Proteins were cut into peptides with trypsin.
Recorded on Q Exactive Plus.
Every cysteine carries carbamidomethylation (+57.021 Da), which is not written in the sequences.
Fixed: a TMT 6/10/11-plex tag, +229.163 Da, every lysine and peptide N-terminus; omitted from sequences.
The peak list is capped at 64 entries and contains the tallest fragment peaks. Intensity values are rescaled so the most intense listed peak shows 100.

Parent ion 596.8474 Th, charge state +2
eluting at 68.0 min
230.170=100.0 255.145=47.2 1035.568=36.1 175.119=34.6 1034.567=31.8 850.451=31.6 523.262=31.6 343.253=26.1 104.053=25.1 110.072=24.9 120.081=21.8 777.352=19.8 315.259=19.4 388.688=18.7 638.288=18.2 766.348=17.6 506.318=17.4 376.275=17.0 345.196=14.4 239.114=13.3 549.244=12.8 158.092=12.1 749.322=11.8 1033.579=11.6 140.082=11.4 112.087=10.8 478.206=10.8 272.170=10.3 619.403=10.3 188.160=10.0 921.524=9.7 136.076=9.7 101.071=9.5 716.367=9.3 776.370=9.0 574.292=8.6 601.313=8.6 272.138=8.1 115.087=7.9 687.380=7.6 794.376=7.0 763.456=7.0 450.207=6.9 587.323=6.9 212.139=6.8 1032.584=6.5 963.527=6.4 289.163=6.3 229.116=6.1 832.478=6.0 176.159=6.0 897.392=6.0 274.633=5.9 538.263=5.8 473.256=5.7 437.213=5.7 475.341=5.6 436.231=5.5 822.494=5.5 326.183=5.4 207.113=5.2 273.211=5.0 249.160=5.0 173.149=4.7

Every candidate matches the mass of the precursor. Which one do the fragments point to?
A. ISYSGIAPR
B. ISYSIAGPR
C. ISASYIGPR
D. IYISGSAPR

Pick D, IYISGSAPR.

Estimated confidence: very strong
Identified fragments: 112.087 [imm(R-NH3)]; 136.076 [imm(Y)]; 158.092 [y1-NH3]; 175.119 [y1]; 207.113 [y4-NH3^2]; 230.170 [whole tag]; 255.145 [y2-NH3]; 272.170 [y2]; 315.259 [a1]; 326.183 [y3-NH3]; 343.253 [b1]; 506.318 [b2]; 574.292 [y6]; 619.403 [b3]; 687.380 [y7]; 763.456 [b5]; 832.478 [b6-H2O]; 850.451 [y8]; 921.524 [b7]